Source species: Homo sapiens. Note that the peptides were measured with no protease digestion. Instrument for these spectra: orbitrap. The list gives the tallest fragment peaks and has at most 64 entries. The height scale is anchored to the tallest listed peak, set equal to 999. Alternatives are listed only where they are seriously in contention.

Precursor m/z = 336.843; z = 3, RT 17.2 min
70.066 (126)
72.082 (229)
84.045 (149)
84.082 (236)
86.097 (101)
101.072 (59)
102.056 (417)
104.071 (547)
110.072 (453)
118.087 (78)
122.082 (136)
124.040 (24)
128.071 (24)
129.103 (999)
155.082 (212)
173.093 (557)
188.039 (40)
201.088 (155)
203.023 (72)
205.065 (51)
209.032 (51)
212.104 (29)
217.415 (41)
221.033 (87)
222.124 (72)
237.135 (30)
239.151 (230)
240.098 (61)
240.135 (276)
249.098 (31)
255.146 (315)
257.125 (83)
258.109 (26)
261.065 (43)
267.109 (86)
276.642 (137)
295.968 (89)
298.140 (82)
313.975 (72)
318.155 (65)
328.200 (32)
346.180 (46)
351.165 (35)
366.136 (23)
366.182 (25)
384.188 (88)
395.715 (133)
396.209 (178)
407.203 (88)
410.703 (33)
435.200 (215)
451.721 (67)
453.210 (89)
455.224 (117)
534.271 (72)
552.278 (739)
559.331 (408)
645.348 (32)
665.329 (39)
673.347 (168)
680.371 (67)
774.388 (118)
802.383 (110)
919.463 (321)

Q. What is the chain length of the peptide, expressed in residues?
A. Its length is 9 residues.

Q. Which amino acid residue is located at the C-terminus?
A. V (valine).

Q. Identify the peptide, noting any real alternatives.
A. AEQKPAEHV
P(correct): 99%

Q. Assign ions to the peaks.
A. y5 = 552.278, a2 = 173.093, H immonium = 110.072, E immonium = 102.056, y8-H2O = 919.463, y2 = 255.146, K-NH3 immonium = 84.082, V immonium = 72.082, internal PAEH = 435.200, y7-NH3++ = 396.209, b2 = 201.088, E-H2O immonium = 84.045, y5++ = 276.642, y7-H2O++ = 395.715, P immonium = 70.066, y4 = 455.224, y3 = 384.188, internal PAE = 298.140, y1 = 118.087, y5-H2O = 534.271, y6 = 680.371, Q immonium = 101.072, y2-H2O = 237.135, y3-H2O = 366.182

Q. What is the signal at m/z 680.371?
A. m/z 680.371 is identified as y6, representing the last 6 residues (KPAEHV), charge 1+.